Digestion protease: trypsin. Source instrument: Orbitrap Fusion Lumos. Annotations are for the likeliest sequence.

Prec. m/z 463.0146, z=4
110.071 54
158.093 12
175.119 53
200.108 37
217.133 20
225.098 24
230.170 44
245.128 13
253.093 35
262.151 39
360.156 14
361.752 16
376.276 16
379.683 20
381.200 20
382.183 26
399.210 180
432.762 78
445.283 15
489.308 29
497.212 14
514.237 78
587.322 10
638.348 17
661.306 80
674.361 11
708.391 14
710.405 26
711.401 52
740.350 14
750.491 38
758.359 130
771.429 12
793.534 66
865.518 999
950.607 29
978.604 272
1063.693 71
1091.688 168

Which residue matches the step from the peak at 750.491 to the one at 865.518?
A difference of 115.027 is observed; it matches aspartate (D), residue mass 115.027.

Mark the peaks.
175.119	y1
262.151	y2
399.210	y3
200.108	y3(2+)
514.237	y4
661.306	y5
758.359	y6
379.683	y6(2+)
750.491	b2
865.518	b3
978.604	b4
1091.688	b5
158.093	y1-NH3
381.200	y3-H2O
382.183	y3-NH3
497.212	y4-NH3
740.350	y6-H2O
950.607	a4
1063.693	a5
217.133	int PF-CO
225.098	int HS
245.128	int PF
253.093	int DH
360.156	int PFD
110.071	Imm-H
230.170	tag ion

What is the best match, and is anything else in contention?
[TMT6plex]-YK[TMT6plex]DILPFDHSR
Estimated confidence: 99%

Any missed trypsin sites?
1 found, after K2.

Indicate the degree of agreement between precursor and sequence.
From the calculated m/z, 463.0148, an error of -0.4 ppm follows.

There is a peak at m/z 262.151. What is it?
Assignment for m/z 262.151: y2, i.e. the last 2 residues (SR), charge 1+.

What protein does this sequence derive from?
protein-tyrosine-phosphatase (PTPN12, A0A8C0SYP1), residues 64 to 74.